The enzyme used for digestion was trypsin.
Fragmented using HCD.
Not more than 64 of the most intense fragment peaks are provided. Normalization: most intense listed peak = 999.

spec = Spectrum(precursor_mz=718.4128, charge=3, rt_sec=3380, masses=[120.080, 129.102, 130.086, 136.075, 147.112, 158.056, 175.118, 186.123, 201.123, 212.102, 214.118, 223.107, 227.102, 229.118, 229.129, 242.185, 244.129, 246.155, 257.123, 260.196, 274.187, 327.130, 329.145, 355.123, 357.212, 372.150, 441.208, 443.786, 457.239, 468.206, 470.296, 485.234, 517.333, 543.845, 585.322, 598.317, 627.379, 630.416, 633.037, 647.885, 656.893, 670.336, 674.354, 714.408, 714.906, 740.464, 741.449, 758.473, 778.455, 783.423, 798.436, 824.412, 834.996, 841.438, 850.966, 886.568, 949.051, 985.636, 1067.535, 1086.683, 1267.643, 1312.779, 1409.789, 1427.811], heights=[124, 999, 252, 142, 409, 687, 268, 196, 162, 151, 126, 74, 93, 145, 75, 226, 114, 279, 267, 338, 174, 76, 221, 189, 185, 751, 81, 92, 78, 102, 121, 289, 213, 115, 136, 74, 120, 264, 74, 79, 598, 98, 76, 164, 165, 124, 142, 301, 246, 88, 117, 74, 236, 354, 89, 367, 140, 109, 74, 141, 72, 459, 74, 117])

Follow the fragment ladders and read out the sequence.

At charge 3+, a precursor m/z of 718.4128 gives a neutral mass of 2152.217 Da.

From the C-terminus, the y series, with water plus one proton (19.018) as its origin:
y1 147.112: +128.094 = K
y2 260.196: +113.084 = L/I
y? 517.333: +257.137 = possibly E + K, or R + T (order not shown)
y? 630.416: +113.083 = L/I
y? 758.473: +128.057 = Q
y? 886.568: +128.095 = K
y? 985.636: +99.068 = V
y? 1086.683: +101.047 = T
y? 1312.779: +226.096 = possibly E + P (order not shown)
y? 1427.811: +115.032 = D
Gap between the last y ion and the whole peptide (MH+): 725.41 = a gap, left open

b series, reading in from the N-terminus, initial value a proton (1.007):
b1 158.056: +157.049 = N with the terminal +43.01
b2 257.123: +99.067 = V
b3 372.150: +115.027 = D
b4 485.234: +113.084 = L/I
b5 598.317: +113.083 = L/I
b7 841.438: +243.121 = possibly D + K, or R + S (order not shown)
b9 1067.535: +226.097 = possibly E + P (order not shown)
b11 1267.643: +200.108 = possibly L/I + S, or T + V (order not shown)

Across the two ladders, b 598.317 to the complement of y 1427.811: 128.10 = K

These singly charged ions give only part of the sequence: (carb)-NVDLLKD[gap 226.097]TVKQL[gap 257.137]LK. L stands for leucine or isoleucine, which have the same mass.

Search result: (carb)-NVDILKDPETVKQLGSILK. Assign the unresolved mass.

- PE: calculated 226.095, observed 226.097
- GSI: calculated 257.138, observed 257.137
Calculated mass 2152.210 Da; observed 2152.217 Da.

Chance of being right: 99%
Peak annotations: 129.10: y(1)-H2O; 372.15: b(3); 158.06: b(1); 656.89: y(12)²⁺; 1312.78: y(12); 147.11: y(1); 886.57: y(8); 841.44: b(7); 260.20: y(2); 758.47: y(7); 485.23: b(4); 257.12: b(2); 630.42: y(6); 130.09: y(1)-NH3; 778.46: y(14)²⁺; 835.00: y(15)²⁺; 242.19: y(2)-H2O; 517.33: y(5); 355.12: b(3)-NH3; 357.21: int LKD; 714.91: y(13)²⁺ iso1; 714.41: y(13)²⁺; 201.12: int TV; 229.12: int DI; 741.45: y(7)-NH3; 1086.68: y(10); 949.05: y(17)²⁺; 740.46: y(7)-H2O; 470.30: int DILK; 1427.81: y(13); 543.85: y(10)²⁺; 244.13: int KD; 985.64: y(9); 468.21: b(4)-NH3; 227.10: int PE; 443.79: y(8)²⁺; 647.89: y(12)-H2O²⁺; 457.24: a(4); 229.13: a(2); 1409.79: y(13)-H2O; 1067.54: b(9); 598.32: b(5); 633.04: y(17)³⁺; 824.41: b(7)-NH3; 1267.64: b(11)